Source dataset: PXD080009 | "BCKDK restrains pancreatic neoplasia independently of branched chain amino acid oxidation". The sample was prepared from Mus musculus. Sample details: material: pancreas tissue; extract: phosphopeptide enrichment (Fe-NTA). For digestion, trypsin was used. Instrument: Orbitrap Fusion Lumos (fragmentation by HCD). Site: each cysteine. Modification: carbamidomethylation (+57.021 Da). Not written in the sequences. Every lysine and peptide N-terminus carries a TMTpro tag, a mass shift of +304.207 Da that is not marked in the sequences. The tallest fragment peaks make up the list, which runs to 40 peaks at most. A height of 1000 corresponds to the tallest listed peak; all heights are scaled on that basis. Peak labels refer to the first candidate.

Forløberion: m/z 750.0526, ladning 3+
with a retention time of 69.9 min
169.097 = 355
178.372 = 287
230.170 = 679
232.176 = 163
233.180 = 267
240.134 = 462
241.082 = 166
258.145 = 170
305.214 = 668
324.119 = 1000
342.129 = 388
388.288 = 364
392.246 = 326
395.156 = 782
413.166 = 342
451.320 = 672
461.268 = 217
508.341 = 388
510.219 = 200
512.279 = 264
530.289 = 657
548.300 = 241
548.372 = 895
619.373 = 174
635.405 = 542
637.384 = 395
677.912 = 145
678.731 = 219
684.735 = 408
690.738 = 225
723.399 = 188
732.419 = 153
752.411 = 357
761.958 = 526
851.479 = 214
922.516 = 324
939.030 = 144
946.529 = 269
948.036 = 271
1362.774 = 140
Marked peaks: {"y1 +K": 451.320, "y2 +G": 508.341, "y3 +E": 637.384, "y4 +D": 752.411, "y5 +V": 851.479, "y6 +A": 922.516, "y7^2+ +K": 677.912, "y9^2+ +PA": 761.958, "b1 +S": 392.246, "y3-18": 619.373, "b2-98": 461.268, "tag ion": 305.214}
Rank 1: SS(+79.97)S(+79.97)PAKAVDEGK
Estimated probability: 98%
Other possibilities: none found
Calculated monoisotopic mass: 2247.1371 Da
Intensity explained: 30%
Bond coverage: 9 of 11
Protein: Transport and Golgi organization protein 1 homolog (Mia3, Q8BI84)
Location: 1768-1779
Species: Mus musculus
Measured neutral mass: 2247.136 Da
Order not shown by the fragments: P4-A5